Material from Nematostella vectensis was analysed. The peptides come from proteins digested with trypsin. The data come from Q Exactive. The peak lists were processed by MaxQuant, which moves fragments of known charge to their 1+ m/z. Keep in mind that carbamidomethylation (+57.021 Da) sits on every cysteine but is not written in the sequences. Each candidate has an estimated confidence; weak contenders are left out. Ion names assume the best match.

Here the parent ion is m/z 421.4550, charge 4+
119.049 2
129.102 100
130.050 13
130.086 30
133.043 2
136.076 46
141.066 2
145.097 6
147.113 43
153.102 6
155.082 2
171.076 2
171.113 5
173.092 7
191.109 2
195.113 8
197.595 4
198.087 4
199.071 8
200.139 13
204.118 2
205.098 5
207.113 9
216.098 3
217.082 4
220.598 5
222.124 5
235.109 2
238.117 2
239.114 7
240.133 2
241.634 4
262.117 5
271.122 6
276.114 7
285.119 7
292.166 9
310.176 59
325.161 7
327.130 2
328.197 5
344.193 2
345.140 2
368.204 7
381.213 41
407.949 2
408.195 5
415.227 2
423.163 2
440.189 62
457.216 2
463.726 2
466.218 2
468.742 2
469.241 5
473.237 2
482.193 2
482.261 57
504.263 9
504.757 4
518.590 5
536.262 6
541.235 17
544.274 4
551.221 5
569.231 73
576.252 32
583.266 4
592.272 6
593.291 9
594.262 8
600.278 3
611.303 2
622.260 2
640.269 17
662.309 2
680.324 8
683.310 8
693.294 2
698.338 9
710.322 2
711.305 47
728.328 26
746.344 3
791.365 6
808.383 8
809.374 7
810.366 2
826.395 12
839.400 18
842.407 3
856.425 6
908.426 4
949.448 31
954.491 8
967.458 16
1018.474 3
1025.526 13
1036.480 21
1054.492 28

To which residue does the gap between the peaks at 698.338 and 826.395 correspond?
The interval measures 128.057 and matches glutamine (Q), residue mass 128.059.

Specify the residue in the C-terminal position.
K (lysine).

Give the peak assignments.
147.11 = y1+ +K, 310.18 = y2+ +Y, 381.21 = y3+ +A, 191.11 = y3++, 482.26 = y4+ +T, 241.63 = y4++, 611.30 = y5+ +E, 698.34 = y6+ +S, 826.40 = y7+ +Q, 954.49 = y8+ +K, 1025.53 = y9+ +A, 518.59 = y14+++, 129.10 = y1-H2O+, 130.09 = y1-NH3+, 292.17 = y2-H2O+, 593.29 = y5-H2O+, 680.32 = y6-H2O+, 808.38 = y7-H2O+, 809.37 = y7-NH3+, 468.74 = y8-H2O++, 504.26 = y9-H2O++, 504.76 = y9-NH3++, 662.31 = y12-NH3++, 325.16 = b3-H2O+, 440.19 = b4-H2O+, 220.60 = b4-H2O++, 569.23 = b5-H2O+, 285.12 = b5-H2O++, 640.27 = b6-H2O+, 711.31 = b7-H2O+, 839.40 = b8-H2O+, 967.46 = b9-H2O+, 1054.49 = b10-H2O+, 592.27 = b11-H2O++, 145.10 = internal TA-CO, 155.08 = internal TA-H2O, 173.09 = internal TA, 198.09 = internal QS-H2O, 199.07 = internal SE-H2O, 200.14 = internal AK, 207.11 = internal AY-CO, 216.10 = internal QS, 217.08 = internal SE, 235.11 = internal AY, 327.13 = internal QSE-H2O, 328.20 = internal AKQ, 344.19 = internal KQS, 345.14 = internal QSE, 415.23 = internal AKQS, 473.24 = internal KQSE, 136.08 = Y immonium

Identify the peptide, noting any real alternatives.
EGRDEAAKQSETAYK
How sure: secure
Next best: none close

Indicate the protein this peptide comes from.
14-3-3 domain-containing protein (NEMVEDRAFT_v1g104509, A7S4S2), residues 139 to 153.

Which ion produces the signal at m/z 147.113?
The peak at m/z 147.113 is y1+: the last residue (K), charge 1+.

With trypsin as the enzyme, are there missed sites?
2, on the C-terminal side of R3 and K8.

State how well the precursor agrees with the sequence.
The expected m/z is 421.4550, making the error +0.1 ppm.